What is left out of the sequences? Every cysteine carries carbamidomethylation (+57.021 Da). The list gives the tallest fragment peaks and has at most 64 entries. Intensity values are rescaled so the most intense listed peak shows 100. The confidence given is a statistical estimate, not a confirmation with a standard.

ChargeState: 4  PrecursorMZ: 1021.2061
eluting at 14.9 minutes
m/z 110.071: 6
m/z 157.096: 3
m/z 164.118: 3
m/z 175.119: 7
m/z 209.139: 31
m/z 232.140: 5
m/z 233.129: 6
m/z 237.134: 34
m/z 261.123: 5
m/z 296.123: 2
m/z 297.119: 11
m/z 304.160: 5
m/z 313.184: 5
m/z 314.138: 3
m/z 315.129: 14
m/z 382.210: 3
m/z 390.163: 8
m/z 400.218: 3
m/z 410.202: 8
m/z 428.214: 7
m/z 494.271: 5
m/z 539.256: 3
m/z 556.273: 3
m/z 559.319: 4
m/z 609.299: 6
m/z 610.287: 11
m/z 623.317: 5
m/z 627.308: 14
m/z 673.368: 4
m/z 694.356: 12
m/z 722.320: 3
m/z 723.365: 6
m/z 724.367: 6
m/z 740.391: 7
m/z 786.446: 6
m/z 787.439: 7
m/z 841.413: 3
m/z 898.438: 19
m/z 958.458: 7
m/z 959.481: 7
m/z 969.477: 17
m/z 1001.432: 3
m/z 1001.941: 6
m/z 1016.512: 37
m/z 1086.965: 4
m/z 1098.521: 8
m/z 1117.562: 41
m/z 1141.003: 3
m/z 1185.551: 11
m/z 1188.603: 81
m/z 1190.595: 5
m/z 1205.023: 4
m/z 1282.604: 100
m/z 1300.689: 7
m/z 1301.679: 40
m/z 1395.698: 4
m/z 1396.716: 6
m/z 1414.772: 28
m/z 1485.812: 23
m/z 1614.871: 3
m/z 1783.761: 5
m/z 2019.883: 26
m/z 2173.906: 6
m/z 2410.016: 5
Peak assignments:
  175.12 y1 +R
  232.14 y2 +G
  494.27 y4 +YV
  623.32 y5 +E
  694.36 y6 +A
  841.41 y7 +F
  898.44 y8 +G
  969.48 y9 +A
  1098.52 y10 +E
  1185.55 y11 +S
  1282.60 y12 +P
  1395.70 y13 +L
  237.13 b2 +HV
  2019.88 b18
  1205.02 b21++ +PYE
  1001.43 b18-H2O++
  1001.94 b18-NH3++
  209.14 a2
  157.10 internal VG
  233.13 internal PY-CO
  261.12 internal PY
  390.16 internal PYE
  110.07 immonium H
Call: HVPGASFFDIEECRDTASPYEMM(+15.99)LPSEAGFAEYVGR - about even; HVPGASFFDIEECRDTASPYEM(+15.99)MLPSEAGFAEYVGR - about even
The fragments leave the site open.
Observed mass: 4080.795 Da

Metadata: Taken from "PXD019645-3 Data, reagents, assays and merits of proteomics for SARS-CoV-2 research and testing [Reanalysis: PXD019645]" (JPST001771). Sample details: material: cells. Digested with trypsin. For these measurements the instrument was Orbitrap Fusion Lumos.